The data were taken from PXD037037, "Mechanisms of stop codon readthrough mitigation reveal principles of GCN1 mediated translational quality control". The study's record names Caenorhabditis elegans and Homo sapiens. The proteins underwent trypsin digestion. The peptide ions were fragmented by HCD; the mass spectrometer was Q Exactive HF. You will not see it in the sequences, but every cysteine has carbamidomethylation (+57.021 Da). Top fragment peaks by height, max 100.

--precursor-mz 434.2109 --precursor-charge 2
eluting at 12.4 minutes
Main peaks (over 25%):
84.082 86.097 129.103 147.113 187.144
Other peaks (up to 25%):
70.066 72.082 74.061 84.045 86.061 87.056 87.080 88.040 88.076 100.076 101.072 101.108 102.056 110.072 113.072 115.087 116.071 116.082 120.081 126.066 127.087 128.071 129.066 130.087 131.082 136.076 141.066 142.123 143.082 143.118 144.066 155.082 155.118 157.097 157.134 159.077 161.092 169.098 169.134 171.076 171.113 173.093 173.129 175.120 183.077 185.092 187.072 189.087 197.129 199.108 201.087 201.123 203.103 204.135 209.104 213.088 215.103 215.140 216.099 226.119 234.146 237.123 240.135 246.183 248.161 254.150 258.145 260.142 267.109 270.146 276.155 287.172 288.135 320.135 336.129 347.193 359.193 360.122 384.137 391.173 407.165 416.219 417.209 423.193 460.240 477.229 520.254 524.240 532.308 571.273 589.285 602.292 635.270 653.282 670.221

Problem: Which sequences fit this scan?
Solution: TIETM(ox)EK 0.99

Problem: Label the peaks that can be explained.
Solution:
187.144	a2
129.103	y1-H2O
86.097	immonium L/I
147.113	y1
84.082	immonium K-NH3
130.087	y1-NH3
74.061	a1
84.045	immonium E-H2O
653.282	y5
589.285	y5-CH4SO
215.140	b2
102.056	immonium E
258.145	y2-H2O
524.240	y4
635.270	y5-H2O
276.155	y2
359.193	y3-CH4SO
460.240	y4-CH4SO
423.193	y3
101.108	immonium K
197.129	b2-H2O

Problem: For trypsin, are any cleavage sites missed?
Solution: None.

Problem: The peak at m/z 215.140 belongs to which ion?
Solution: m/z 215.140, ion b2, the first 2 residues (TI), charge 1+.

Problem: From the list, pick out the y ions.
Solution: y1, y2, y3, y4 and y5.

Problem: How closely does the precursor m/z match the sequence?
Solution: With a calculated m/z of 434.2100, the error comes to +2.0 ppm.